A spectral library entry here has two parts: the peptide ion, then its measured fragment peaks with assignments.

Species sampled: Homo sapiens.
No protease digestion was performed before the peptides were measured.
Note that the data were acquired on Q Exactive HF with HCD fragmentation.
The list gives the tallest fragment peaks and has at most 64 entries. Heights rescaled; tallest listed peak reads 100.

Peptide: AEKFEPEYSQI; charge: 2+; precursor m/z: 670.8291
101.072: 39 Imm-Q
102.056: 12 Imm-E
105.067: 13
110.073: 12
112.052: 6
120.082: 26 Imm-F
129.104: 100
132.103: 26 y1
136.064: 9
136.077: 87 Imm-Y
155.083: 8
173.094: 19 a2
181.062: 6
195.114: 6
197.130: 20
198.089: 6 internal SQ-H2O
199.073: 7
199.109: 14 internal EP-CO
201.089: 17 b2
201.125: 6
212.856: 16
215.141: 11
216.100: 54 internal SQ
226.120: 6
226.156: 7
227.105: 40 internal EP
240.137: 9
242.152: 40 y2-H2O
243.136: 54 y2-NH3
251.105: 11 internal YS
260.163: 17 y2
277.121: 7 internal FE
283.130: 7
298.178: 6
312.158: 7 b3-NH3
329.185: 14 b3
330.169: 28 y3-NH3
343.237: 11
347.196: 13 y3
355.164: 10
361.153: 7 internal YSQ-H2O
379.163: 7 internal YSQ
390.169: 32 internal PEY
405.217: 13 internal EKF
416.200: 5 b7²⁺
440.217: 5
458.243: 12 b4-H2O
459.190: 7
476.255: 18 b4
477.202: 11 internal PEYS
541.253: 8 b9²⁺
557.254: 12
562.254: 6
573.291: 8
577.304: 10 a5
587.289: 5 b5-H2O
605.302: 45 b5
718.345: 7 y6-H2O
736.357: 25 y6
794.374: 6
831.394: 41 b7
929.421: 7
994.462: 14 b8
1081.487: 7 b9
Estimated confidence: 99%

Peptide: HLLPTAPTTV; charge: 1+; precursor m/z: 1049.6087
76.262: 3
81.035: 3
86.098: 3 Imm-L/I
110.073: 31 Imm-H
112.052: 3
129.103: 4
138.056: 3
171.114: 3 internal PT-CO
181.099: 5 internal PT-H2O
199.109: 13 internal PT
201.125: 5 y2-H2O
204.089: 3
213.101: 4
219.136: 10 y2
223.157: 18 a2
251.152: 91 b2
252.136: 12 internal PTA-H2O
270.147: 17 internal PTA
277.168: 3
282.147: 6 internal PTT-H2O
300.158: 6 internal PTT
312.194: 4 internal LPT
320.185: 3 y3
339.205: 3
346.227: 99
353.185: 3
355.236: 4
364.237: 83 b3
365.219: 5
367.200: 3 internal PTAP
371.196: 4 internal TAPT
381.216: 7
383.232: 12 internal LPTA
390.253: 9
399.227: 11 y4-H2O
407.207: 5
417.238: 100 y4
450.238: 4
468.249: 7 internal PTAPT
478.307: 3
488.275: 26 y5
492.297: 3
496.320: 3
502.281: 6
520.292: 20
533.274: 4
541.302: 3
544.329: 9 b5-H2O
551.287: 8
562.339: 9 b5
569.297: 10 internal PTAPTT
587.308: 3
587.371: 5
589.354: 9
605.382: 19 a6
615.366: 28 b6-H2O
633.377: 62 b6
650.354: 4
668.366: 9 y7-H2O
686.377: 87 y7
799.462: 31 y8
831.482: 3 b8
932.528: 4 b9
1031.597: 7 precursor-H2O
Estimated confidence: 99%

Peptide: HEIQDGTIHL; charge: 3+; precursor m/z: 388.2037
84.046: 100 Imm-E-H2O
84.082: 25
86.098: 86 Imm-L/I
87.045: 6
88.041: 18 Imm-D
89.072: 10
99.082: 15
100.077: 8
101.072: 23 Imm-Q
102.056: 13 Imm-E
110.073: 91 Imm-H
120.082: 21
129.056: 17
129.067: 11
129.103: 26
132.103: 19 y1
133.087: 8
136.077: 10
147.066: 12
156.078: 8
162.068: 17
166.063: 7
167.599: 6
171.103: 40
176.604: 24
181.062: 7
183.078: 9
197.130: 7
200.105: 15
213.092: 17
213.114: 30
223.157: 6
227.069: 9
235.067: 13
239.116: 10 a2
249.100: 12 b2-H2O
251.153: 29 y2-H2O
267.111: 67 b2
269.163: 78 y2
274.107: 7 internal DGT
284.138: 21
321.123: 6
329.054: 12
355.073: 31
358.189: 16
362.185: 44 b3-H2O
365.682: 6
369.891: 15
370.190: 11
378.896: 39
380.196: 48 b3
382.248: 17 y3
397.223: 37
417.755: 8
426.267: 38
433.275: 7
482.810: 37
508.256: 8 b4
522.307: 8 y5-H2O
538.328: 15
540.318: 7 y5
546.841: 8
598.372: 6
637.334: 8 y6-H2O
Estimated confidence: 99%

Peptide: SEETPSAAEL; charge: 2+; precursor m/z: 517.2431
72.082: 17
74.061: 4 Imm-T
76.264: 4
84.046: 12 Imm-E-H2O
84.082: 11
86.098: 81 Imm-L/I
89.061: 3
102.056: 30 Imm-E
110.073: 3
118.088: 6
120.082: 3
129.103: 16
132.103: 45 y1
133.087: 3
136.040: 15
143.083: 13
153.067: 3
154.051: 47
171.078: 17
171.114: 4
173.094: 7
173.130: 3
185.094: 4
189.089: 19 a2
197.130: 10
199.109: 3
200.039: 14
201.089: 12
205.120: 4
213.089: 3
217.084: 21 b2
218.050: 15
219.136: 4
225.045: 4
231.100: 3
233.134: 3
235.077: 100
238.121: 5 internal PSA-H2O
239.097: 5
243.136: 26 y2-H2O
256.132: 8 internal PSA
256.167: 3
261.147: 3 y2
284.163: 7
327.169: 8 internal PSAA
342.648: 4
343.698: 14
346.127: 5 b3
348.162: 12
375.201: 4
447.176: 5 b4
456.213: 8 internal PSAAE
485.275: 4
488.286: 3
587.310: 4 y6
589.335: 6
615.351: 3
668.378: 4
684.289: 4 b7-H2O
686.389: 95
702.301: 4 b7
755.323: 3 b8-H2O
799.473: 29
919.440: 5
Estimated confidence: 99%

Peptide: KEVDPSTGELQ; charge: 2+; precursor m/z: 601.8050
84.046: 10 Imm-E-H2O
84.082: 73 Imm-K-NH3
86.098: 64 Imm-L/I
87.057: 4
101.072: 6 Imm-Q
101.109: 6 a1
102.056: 9 Imm-E
110.073: 13
112.052: 16
115.088: 4
120.082: 11
129.098: 3
129.104: 100
130.051: 35 y1-NH3
136.063: 13
147.078: 86 y1
152.058: 22
157.135: 76
183.151: 4
185.130: 19
186.125: 3
187.073: 5
195.115: 4
199.110: 4
213.125: 5
214.952: 8
215.087: 4
226.157: 11
231.045: 4
240.136: 13 b2-H2O
243.136: 8 y2-NH3
258.147: 6 b2
260.163: 24 y2
286.125: 8
288.121: 5 internal TGE
310.179: 7
312.053: 3
330.062: 3
331.211: 3
357.216: 6 b3
407.233: 9
472.212: 3 internal PSTGE
472.243: 14 b4
488.122: 12
527.287: 3
545.683: 3
585.293: 4 internal PSTGEL
594.295: 4
606.487: 3
657.337: 5
693.409: 3
721.336: 5
722.340: 7
731.361: 3 y7
757.376: 3 b7
814.395: 3 b8
852.381: 3
887.372: 7
888.374: 7
889.378: 11
943.446: 20 b9
951.373: 6
953.377: 20
1056.530: 10 b10
Estimated confidence: 99%